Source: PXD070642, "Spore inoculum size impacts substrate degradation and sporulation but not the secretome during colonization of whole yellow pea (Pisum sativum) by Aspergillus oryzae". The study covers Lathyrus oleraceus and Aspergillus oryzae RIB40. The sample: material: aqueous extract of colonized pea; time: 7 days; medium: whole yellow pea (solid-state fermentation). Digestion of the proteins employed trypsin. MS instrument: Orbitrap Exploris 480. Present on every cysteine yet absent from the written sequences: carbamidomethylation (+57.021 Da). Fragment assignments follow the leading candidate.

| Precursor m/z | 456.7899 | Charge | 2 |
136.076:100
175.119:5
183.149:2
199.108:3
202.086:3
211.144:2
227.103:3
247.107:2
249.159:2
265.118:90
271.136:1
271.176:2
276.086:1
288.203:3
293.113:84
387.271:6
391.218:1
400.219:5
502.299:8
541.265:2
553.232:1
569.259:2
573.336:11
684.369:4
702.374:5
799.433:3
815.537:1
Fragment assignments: a2 at 183.149, b2 at 211.144, y7 at 815.537
Suggested sequence: PLILLSEK
Certainty: speculative
Next best: none close
Measured neutral mass: 911.565 Da